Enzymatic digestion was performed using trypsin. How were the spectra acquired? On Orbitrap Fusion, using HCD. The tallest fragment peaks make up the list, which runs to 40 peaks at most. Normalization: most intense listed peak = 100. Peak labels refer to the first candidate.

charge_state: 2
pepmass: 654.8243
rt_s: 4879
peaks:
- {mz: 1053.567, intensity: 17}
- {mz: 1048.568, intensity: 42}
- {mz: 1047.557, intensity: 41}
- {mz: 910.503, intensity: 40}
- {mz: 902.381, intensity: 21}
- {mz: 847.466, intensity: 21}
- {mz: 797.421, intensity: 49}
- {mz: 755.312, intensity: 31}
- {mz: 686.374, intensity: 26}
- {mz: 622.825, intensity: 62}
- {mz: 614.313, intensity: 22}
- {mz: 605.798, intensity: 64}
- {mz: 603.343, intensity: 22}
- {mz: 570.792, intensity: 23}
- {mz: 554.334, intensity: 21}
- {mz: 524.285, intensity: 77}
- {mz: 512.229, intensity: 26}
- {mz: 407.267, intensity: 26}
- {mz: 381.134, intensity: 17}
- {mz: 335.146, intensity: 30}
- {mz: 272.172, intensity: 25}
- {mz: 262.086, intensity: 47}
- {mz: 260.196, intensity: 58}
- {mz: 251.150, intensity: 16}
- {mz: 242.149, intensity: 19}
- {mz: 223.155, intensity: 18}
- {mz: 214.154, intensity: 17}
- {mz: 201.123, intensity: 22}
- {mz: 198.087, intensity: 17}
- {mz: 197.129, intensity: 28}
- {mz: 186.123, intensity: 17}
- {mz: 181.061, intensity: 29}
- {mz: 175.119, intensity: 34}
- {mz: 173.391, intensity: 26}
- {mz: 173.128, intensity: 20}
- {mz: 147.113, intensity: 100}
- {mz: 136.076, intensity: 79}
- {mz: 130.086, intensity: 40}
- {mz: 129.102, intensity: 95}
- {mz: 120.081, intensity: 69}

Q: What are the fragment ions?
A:
mz,ion
120.081,immonium F
129.102,y1-H2O+
130.086,y1-NH3+
147.113,y1+
198.087,b2-CH4SO+
223.155,internal-HI-CO
251.150,internal-HI
260.196,y2+
262.086,b2+
335.146,b3-CH4SO+
381.134,b3-H2O+
407.267,y3+
512.229,b4+
524.285,y8++
554.334,y4+
622.825,parent-CH4SO++
755.312,b6+
797.421,y6+
902.381,b7+
910.503,y7+
1047.557,y8+
1048.568,y8+ 13C

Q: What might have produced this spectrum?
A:
  NM(ox)HINEFFLK, secure

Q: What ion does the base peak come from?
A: The peak at m/z 147.113 comes from y1+, that is, the last residue (K), charge 1+.